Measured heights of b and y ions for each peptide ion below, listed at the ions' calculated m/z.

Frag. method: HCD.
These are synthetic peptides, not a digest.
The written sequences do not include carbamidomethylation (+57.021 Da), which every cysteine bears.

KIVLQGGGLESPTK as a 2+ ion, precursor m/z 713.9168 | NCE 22
147.113	12	y(1)
242.186	30	b(2)
248.160	3	y(2)
341.255	38	b(3)
345.213	38	y(3)
432.245	66	y(4)
454.339	38	b(4)
487.251	5	y(10) 2+
543.793	4	y(11) 2+
561.288	8	y(5)
582.397	34	b(5)
593.327	7	y(12) 2+
639.419	9	b(6)
649.869	12	y(13) 2+
731.393	11	y(7)
788.415	17	y(8)
845.436	100	y(9)
866.546	10	b(9)
973.495	58	y(10)
995.588	36	b(10)
1082.620	27	b(11)
1086.579	60	y(11)
1185.647	76	y(12)
1280.721	8	b(13)
1298.731	25	y(13)

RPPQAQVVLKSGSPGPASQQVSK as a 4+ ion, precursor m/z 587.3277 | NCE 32
147.113	36	y(1)
234.145	58	y(2)
240.140	26	b(4) 2+
254.161	26	b(2)
275.658	13	b(5) 2+
333.213	28	y(3)
339.688	35	b(6) 2+
389.222	18	b(7) 2+
422.730	69	y(8) 2+
438.756	11	b(8) 2+
461.272	29	y(4)
479.272	36	b(4)
499.767	19	y(10) 2+
550.310	33	b(5)
589.330	16	y(5)
674.888	12	b(13) 2+
676.362	100	y(6)
678.368	72	b(6)
747.400	71	y(7)
751.926	13	b(15) 2+
777.437	58	b(7)
844.452	36	y(8)
876.505	69	b(8)
901.474	25	y(9)
989.589	71	b(9)
998.527	18	y(10)

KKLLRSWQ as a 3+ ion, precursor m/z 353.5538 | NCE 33
129.102	100	b(2) 2+
147.076	33	y(1)
242.186	1	b(4) 2+
257.197	5	b(2)
320.237	3	b(5) 2+
345.190	1	y(5) 2+
363.753	10	b(6) 2+
370.281	2	b(3)
456.793	22	b(7) 2+
483.365	1	b(4)
576.289	1	y(4)
639.466	1	b(5)
689.373	1	y(5)
726.498	2	b(6)

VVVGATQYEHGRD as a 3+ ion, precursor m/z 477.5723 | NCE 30
134.045	19	y(1)
199.144	59	b(2)
347.167	13	y(3)
484.226	24	y(4)
503.223	26	y(8) 2+
538.741	22	y(9) 2+
567.252	73	y(10) 2+
613.269	22	y(5)
616.786	100	y(11) 2+
666.321	11	y(12) 2+
776.332	41	y(6)
904.391	21	y(7)
1005.438	10	y(8)
1133.497	8	y(10)

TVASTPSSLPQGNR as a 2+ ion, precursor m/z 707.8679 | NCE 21
175.119	1	y(1)
201.123	18	b(2)
272.160	17	b(3)
289.162	1	y(2)
346.183	3	y(3)
359.193	6	b(4)
460.240	20	b(5)
474.242	1	y(4)
478.251	17	y(9) 2+
528.775	7	y(10) 2+
557.293	1	b(6)
571.295	38	y(5)
572.291	11	y(11) 2+
607.810	25	y(12) 2+
644.325	2	b(7)
657.344	1	y(13) 2+
684.379	6	y(6)
731.357	1	b(8)
771.411	4	y(7)
844.441	6	b(9)
858.443	3	y(8)
941.494	1	b(10)
955.496	100	y(9)
1056.543	9	y(10)
1069.552	1	b(11)
1126.574	1	b(12)
1143.575	10	y(11)
1214.612	10	y(12)
1240.617	1	b(13)

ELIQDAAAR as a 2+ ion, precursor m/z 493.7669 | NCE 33
175.119	19	y(1)
194.619	2	y(4) 2+
243.134	64	b(2)
246.156	16	y(2)
252.132	1	y(5) 2+
316.162	8	y(6) 2+
317.193	20	y(3)
356.218	3	b(3)
372.704	9	y(7) 2+
388.230	63	y(4)
429.246	1	y(8) 2+
484.277	1	b(4)
503.257	82	y(5)
631.316	100	y(6)
744.400	48	y(7)
857.484	2	y(8)

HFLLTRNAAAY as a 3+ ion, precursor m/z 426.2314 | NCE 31
182.081	100	y(1)
253.118	14	y(2)
285.135	44	b(2)
384.729	3	b(6) 2+
395.193	3	y(4)
398.219	6	b(3)
441.751	21	b(7) 2+
477.269	57	b(8) 2+
496.780	1	y(9) 2+
511.303	2	b(4)
512.788	54	b(9) 2+
548.307	13	b(10) 2+
768.452	1	b(6)
882.494	1	b(7)
953.532	1	b(8)
1024.569	3	b(9)